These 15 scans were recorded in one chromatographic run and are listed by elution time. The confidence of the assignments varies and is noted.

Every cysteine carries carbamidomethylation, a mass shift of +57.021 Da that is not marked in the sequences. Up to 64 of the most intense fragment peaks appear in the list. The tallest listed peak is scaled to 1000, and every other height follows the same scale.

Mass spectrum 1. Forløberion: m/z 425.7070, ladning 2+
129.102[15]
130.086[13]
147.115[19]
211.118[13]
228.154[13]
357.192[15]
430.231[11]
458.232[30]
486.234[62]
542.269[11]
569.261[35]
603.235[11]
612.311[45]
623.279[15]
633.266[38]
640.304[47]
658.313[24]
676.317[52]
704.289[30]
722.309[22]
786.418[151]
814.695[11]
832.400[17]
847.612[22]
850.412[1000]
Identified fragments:
129.102,y1-H2O
130.086,y1-NH3
147.115,y1
211.118,b2-NH3
357.192,b3
430.231,y4-CH4SO
486.234,b4
623.279,y5
633.266,b5
676.317,a6
704.289,b6
850.412,precursor
Peptide candidates:
1. AREEM(+15.99)AK, probability 90%
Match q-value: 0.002 | Stretches of unproven order: A1-R2

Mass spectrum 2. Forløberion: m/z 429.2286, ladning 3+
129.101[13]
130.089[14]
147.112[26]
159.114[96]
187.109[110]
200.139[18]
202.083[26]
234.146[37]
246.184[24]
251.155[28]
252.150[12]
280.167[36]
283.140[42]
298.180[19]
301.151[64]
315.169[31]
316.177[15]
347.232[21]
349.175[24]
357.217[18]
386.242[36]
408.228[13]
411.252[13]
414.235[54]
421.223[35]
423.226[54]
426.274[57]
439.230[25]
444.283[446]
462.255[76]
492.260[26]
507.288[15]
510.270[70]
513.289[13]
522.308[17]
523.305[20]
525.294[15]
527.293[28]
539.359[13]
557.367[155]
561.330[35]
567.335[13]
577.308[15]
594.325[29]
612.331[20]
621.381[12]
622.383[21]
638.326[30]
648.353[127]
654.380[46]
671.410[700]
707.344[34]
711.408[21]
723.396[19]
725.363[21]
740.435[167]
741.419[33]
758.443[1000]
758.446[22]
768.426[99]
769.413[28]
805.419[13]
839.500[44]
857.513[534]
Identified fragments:
129.101,y1-H2O
130.089,y1-NH3
147.112,y1
234.146,y2
251.155,b2
316.177,y6-NH3++
349.175,y3
421.223,b4-H2O
423.226,precursor-H2O+++
439.230,b4
462.255,y4
492.260,b5-H2O
510.270,b5
561.330,y5
638.326,b6
648.353,y6
707.344,b7-H2O
725.363,b7
Peptide candidates:
1. HLTSAQSVLDSK, probability 90%
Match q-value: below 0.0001 | Stretches of unproven order: H1-L2, T3-S4

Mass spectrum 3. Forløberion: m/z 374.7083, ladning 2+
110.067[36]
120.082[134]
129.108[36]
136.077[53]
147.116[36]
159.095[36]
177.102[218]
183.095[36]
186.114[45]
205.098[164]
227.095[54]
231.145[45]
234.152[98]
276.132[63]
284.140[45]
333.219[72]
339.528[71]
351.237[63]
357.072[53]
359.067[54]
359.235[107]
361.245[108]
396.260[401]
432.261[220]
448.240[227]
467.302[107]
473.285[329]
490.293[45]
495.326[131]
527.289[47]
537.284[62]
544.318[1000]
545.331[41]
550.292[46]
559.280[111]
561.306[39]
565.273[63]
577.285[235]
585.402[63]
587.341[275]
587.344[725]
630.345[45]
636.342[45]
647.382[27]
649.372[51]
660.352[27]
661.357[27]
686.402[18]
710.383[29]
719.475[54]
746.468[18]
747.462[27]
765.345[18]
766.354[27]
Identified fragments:
120.082,imm. F
177.102,a2
205.098,b2
276.132,b3
359.235,y3
473.285,y4
527.289,y5-NH3
544.318,y5
Peptide candidates:
1. GFANALR, probability 70%

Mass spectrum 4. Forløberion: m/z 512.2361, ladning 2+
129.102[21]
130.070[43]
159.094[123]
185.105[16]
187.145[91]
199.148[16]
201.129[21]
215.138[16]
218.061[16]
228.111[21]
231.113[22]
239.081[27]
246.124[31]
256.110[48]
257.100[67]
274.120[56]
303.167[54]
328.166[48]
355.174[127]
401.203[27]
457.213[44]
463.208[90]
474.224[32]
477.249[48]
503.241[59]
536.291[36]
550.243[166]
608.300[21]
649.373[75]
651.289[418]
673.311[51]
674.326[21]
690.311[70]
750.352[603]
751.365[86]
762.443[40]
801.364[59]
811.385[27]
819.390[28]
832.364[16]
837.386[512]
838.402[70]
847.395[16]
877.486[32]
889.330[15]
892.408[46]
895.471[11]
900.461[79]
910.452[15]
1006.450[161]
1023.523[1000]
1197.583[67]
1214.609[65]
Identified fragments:
159.094,imm. W
218.061,internal CG
246.124,a2
256.110,b2-H2O
274.120,b2
355.174,b3-H2O
463.208,y4
503.241,precursor-H2O++
550.243,y5
651.289,y6
750.352,y7
819.390,y8-H2O
837.386,y8
Peptide candidates:
1. WSVTSCGAR, probability 99%
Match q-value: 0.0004 | Stretches of unproven order: C6-R9

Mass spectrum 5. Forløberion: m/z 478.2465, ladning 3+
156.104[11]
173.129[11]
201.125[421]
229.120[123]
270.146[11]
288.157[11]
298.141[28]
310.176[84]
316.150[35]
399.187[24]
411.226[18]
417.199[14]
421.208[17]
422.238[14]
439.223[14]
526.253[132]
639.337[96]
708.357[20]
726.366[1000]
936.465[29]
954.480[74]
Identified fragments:
173.129,a2
201.125,b2
229.120,internal LD
298.141,internal APE
411.226,internal APEL
708.357,b7-H2O
726.366,b7
936.465,b9-H2O
954.480,b9
Peptide candidates:
1. LSAPELDIDANFK, probability 45%

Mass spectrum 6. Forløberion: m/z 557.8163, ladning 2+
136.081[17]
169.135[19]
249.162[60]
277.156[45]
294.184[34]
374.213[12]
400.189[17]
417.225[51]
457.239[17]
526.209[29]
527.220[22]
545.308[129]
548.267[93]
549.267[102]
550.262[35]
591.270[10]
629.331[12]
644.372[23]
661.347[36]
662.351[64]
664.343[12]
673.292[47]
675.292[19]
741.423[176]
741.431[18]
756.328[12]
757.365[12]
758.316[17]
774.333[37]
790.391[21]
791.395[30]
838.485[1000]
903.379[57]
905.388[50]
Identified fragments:
249.162,a2
277.156,b2
294.184,internal PPV
374.213,b3
545.308,y5
644.372,y6
741.423,y7
838.485,y8
Peptide candidates:
1. IYPPVPSVSR, probability 90%
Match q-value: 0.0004 | Stretches of unproven order: I1-Y2, P6-R10

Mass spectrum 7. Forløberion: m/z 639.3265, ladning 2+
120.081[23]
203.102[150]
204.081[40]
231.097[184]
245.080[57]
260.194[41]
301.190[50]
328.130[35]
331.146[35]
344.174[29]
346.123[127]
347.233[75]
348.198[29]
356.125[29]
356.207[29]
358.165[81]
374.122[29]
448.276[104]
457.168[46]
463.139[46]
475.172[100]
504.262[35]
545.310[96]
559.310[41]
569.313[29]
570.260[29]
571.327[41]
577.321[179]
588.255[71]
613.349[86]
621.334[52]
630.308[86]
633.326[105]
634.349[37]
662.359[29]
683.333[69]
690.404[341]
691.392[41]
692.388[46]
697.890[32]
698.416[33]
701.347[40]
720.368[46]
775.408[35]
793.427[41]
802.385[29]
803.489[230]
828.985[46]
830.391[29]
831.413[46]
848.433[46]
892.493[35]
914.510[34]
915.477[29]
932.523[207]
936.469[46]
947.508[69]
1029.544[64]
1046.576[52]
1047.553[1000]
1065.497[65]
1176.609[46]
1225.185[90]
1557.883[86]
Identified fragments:
203.102,a2
231.097,b2
245.080,internal ED
260.194,y2
346.123,b3
347.233,y3
358.165,internal DEL
374.122,internal EDE
448.276,y4
475.172,b4
559.310,y5-H2O
577.321,y5
588.255,b5
683.333,b6-H2O
690.404,y6
701.347,b6
802.385,a7
803.489,y7
830.391,b7
914.510,y8-H2O
932.523,y8
1029.544,y9-H2O
1047.553,y9
1176.609,y10
Peptide candidates:
1. TEDELLETSLK, probability 99%
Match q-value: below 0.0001 | Stretches of unproven order: L10-K11

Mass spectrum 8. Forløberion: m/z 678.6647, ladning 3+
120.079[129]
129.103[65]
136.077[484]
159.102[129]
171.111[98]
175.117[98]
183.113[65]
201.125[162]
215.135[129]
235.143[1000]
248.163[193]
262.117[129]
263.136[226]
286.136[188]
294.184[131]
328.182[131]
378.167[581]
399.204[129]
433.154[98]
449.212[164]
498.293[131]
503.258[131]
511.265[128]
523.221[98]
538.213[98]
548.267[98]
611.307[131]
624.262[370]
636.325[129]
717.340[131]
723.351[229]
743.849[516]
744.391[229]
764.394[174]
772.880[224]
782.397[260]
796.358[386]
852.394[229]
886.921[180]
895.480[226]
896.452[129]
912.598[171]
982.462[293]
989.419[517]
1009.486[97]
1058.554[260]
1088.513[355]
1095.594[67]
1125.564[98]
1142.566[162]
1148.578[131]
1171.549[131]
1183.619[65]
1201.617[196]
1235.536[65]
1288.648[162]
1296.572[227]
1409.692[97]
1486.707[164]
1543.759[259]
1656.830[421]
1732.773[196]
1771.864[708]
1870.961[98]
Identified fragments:
129.103,y1-H2O
136.077,imm. Y
171.111,internal LG
183.113,internal SL-H2O
201.125,internal SL
235.143,a2
248.163,y2
262.117,y4++
263.136,b2
378.167,b3
498.293,internal PTSLV
523.221,y4
548.267,b5
624.262,y5
989.419,y8
1088.513,y9
1486.707,y13
1543.759,y14
1656.830,y15
1771.864,y16
Peptide candidates:
1. YVDLGPTSLVHEVTCDTK, probability 99%
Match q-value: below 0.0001 | Stretches of unproven order: Y1-V2, P6-L9, H11-V13, C15-D16, T17-K18

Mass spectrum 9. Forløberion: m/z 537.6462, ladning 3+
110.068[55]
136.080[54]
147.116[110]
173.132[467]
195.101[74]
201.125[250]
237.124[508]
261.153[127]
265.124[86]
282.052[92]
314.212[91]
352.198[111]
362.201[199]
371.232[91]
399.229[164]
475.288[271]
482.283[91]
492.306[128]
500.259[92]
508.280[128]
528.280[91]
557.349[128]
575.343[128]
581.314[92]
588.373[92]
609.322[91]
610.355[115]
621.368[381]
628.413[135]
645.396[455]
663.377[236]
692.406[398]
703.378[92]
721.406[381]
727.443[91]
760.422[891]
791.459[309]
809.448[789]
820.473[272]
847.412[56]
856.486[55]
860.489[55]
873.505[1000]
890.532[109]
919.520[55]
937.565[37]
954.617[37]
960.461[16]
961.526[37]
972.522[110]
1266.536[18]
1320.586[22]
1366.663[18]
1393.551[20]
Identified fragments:
110.068,imm. H
352.198,b7-H2O++
508.280,y4
621.368,y5
692.406,y6
703.378,b7-H2O
721.406,b7
791.459,y7
820.473,b8
873.505,y8-NH3
890.532,y8
919.520,b9
Peptide candidates:
1. HGILATQVVALTLM(+15.99)K, probability 90%
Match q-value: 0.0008 | Stretches of unproven order: H1-Q7, T12-K15

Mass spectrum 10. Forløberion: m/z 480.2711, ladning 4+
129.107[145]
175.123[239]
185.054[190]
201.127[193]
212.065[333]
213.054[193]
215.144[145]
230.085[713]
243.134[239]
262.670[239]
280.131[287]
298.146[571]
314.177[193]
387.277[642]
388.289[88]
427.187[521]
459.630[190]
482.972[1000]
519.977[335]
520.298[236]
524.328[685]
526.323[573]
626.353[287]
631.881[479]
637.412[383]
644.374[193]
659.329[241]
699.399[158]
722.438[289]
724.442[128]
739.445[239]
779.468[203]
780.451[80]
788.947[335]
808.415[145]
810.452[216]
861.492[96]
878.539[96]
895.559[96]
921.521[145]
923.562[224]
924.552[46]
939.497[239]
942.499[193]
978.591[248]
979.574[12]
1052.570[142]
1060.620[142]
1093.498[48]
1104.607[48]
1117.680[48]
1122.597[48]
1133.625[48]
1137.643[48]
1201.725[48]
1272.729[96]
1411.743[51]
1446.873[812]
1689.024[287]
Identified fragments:
212.065,b2-H2O
213.054,b2-NH3
262.670,y4++
387.277,y3
482.972,y12+++
524.328,y4
631.881,y10++
637.412,y5
779.468,y13-H2O++
978.591,y8
1117.680,y9-NH3
1446.873,y12
1689.024,y14
Peptide candidates:
1. DNLEALQRPMLLHLVR, probability 90%
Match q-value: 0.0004 | Stretches of unproven order: D1-N2, L3-E4, A5-L6, Q7-R8, P9-L11, L14-R16

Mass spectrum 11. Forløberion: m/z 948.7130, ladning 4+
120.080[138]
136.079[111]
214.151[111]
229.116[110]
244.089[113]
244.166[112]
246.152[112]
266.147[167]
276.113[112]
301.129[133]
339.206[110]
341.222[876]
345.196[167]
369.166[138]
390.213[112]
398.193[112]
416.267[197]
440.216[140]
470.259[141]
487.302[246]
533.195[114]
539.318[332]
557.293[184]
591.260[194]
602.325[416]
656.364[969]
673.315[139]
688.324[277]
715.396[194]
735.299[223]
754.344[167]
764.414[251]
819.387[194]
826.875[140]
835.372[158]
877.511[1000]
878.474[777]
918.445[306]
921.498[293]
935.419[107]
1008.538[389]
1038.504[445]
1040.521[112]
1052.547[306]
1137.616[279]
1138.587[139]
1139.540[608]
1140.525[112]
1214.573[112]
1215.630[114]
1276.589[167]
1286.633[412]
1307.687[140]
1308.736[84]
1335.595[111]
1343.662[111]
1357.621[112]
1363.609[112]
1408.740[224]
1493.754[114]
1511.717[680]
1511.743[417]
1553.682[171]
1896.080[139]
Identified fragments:
120.080,imm. F
229.116,internal EV
244.166,y2
341.222,y3
440.216,b4-H2O
539.318,y5
557.293,b5
591.260,internal PAMYQ
656.364,b6
877.511,y8
921.498,b9
1008.538,y9
1052.547,b10
1137.616,y10
1215.630,b11
1307.687,y12
1343.662,b12
1408.740,y13
1511.717,y26-NH3++
Peptide candidates:
1. KAEEVVPPAMYQFSQYVCQQTGLEMPQLPTPPK, probability 90%
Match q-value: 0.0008 | Stretches of unproven order: K1-V5, P7-A9, F13-Q20, G22-L23, P26-L28, P29-T30, P32-K33

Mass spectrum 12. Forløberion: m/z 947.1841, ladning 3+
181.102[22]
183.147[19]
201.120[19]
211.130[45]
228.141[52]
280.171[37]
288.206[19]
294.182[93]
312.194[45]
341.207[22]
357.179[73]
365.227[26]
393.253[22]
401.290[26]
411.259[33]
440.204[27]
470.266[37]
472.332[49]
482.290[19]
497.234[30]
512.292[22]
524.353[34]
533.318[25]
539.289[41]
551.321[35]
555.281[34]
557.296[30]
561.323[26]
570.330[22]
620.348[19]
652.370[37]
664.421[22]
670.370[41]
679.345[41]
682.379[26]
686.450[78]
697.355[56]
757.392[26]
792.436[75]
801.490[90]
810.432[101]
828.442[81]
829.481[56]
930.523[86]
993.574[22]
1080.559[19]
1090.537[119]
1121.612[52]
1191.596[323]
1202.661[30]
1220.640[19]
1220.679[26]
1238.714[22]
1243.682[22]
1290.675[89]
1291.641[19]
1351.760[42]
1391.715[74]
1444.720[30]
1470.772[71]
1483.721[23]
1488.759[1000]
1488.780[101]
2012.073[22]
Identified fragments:
288.206,y2
294.182,internal PLT-H2O
312.194,internal PLT
357.179,b3
401.290,y3
411.259,internal PLTV
470.266,b4
472.332,y4
539.289,b5-H2O
557.296,b5
652.370,b6-H2O
670.370,b6
686.450,y6
792.436,y14-H2O++
801.490,y7
810.432,b8-H2O
828.442,b8
930.523,y8
1090.537,y9
1121.612,b11-H2O
1191.596,y10
1220.679,b12-H2O
1238.714,b12
1290.675,y11
1351.760,b13
1391.715,y12
1470.772,y13-H2O
1488.780,y13
2012.073,y18
Peptide candidates:
1. VQELSLSAPLTVLPTVTCEDTIAILR, probability 99%
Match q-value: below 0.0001 | Stretches of unproven order: V1-E3, S7-A8, P9-V12, T21-I22, L25-R26

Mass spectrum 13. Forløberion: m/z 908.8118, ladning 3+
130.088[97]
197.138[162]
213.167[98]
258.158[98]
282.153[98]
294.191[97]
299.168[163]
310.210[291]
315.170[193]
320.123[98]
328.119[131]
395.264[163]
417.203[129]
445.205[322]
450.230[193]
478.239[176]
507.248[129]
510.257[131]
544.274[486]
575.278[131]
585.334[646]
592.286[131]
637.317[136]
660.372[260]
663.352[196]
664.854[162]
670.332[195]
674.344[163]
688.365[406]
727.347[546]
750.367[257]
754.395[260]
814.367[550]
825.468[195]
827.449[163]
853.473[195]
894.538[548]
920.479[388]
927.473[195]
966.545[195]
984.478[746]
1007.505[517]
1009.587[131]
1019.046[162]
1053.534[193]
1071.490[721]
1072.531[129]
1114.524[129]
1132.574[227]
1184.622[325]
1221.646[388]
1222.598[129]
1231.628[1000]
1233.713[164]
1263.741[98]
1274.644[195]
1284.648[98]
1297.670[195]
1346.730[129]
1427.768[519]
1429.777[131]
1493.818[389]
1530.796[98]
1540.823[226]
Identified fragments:
130.088,y1-NH3
315.170,internal SGGL
478.239,b5
575.278,b6
660.372,a7
663.352,y6-CH4SO
670.332,y5
688.365,b7
727.347,y6
814.367,y7
927.473,y8
984.478,y9
1019.046,y19++
1132.574,b11
1231.628,b12
1297.670,y12
1427.768,b14
1493.818,y14
1540.823,b15
Peptide candidates:
1. YSGGLPLPPSYVPVILSGLSGQM(+15.99)TFK, probability 90%
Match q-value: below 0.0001 | Stretches of unproven order: Y1-L5, P8-Y11, P13-V14, L16-S17, Q22-K26

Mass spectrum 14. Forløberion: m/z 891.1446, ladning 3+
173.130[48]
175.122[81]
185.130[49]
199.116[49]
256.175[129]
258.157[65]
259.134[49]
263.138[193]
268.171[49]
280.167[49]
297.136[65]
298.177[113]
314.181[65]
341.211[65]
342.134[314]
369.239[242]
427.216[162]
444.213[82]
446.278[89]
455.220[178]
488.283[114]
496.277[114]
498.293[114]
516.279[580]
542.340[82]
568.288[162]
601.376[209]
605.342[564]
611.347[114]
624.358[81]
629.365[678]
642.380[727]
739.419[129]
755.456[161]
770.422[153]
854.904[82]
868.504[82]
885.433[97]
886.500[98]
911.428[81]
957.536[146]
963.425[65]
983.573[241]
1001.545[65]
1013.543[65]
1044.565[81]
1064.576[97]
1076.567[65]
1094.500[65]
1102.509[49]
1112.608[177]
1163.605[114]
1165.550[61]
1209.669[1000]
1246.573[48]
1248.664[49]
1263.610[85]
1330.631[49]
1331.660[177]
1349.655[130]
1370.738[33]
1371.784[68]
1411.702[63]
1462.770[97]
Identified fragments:
185.130,b2
369.239,y7-H2O++
496.277,internal PVAVE
605.342,y11++
642.380,y6
755.456,y7
868.504,b8-H2O
886.500,b8
957.536,b9
983.573,y9
1044.565,b10
1112.608,y10
1209.669,y11
1331.660,b13-H2O
1349.655,b13
1462.770,b14
Peptide candidates:
1. AIALLEQFASM(+15.99)TGIPEDIIPVAVEK, probability 90%
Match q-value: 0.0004 | Stretches of unproven order: A1-I2, A3-F8, M11-G13, D17-I18, P20-K25

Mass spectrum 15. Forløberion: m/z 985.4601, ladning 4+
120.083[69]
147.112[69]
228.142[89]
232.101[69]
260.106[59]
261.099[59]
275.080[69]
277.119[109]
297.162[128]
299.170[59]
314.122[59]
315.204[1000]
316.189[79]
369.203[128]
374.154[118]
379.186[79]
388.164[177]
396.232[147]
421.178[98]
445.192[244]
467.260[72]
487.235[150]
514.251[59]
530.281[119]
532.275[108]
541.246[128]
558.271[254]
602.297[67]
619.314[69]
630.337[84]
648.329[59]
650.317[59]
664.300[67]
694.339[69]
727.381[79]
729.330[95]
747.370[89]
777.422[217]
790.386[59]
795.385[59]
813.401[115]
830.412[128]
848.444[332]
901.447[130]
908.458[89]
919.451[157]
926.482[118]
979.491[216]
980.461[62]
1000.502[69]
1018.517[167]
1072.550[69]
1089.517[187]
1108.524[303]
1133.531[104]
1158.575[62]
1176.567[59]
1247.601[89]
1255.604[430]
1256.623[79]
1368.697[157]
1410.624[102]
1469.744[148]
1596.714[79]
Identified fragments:
120.083,imm. F
147.112,y1
260.106,internal CV
275.080,internal NC
277.119,internal FE
315.204,y3
388.164,b3
487.235,b4
532.275,internal PGTIY
541.246,b5-NH3
558.271,b5
630.337,y6
694.339,b7-H2O
777.422,y7
790.386,y14-H2O++
795.385,b8-H2O
813.401,b8
848.444,y8
908.458,b9-H2O
926.482,b9
979.491,y9
1108.524,y10
1158.575,b11-H2O
1176.567,b11
1255.604,y11
1368.697,y12
1469.744,y13
Peptide candidates:
1. INCVAPGTIYSQTAVDNYGEMGQTLFEMAFDSIPAK, probability 90%
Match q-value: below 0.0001 | Stretches of unproven order: I1-C3, P6-T8, Y10-S11, Q12-Q23, D31-I33, P34-A35

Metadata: Digested with trypsin.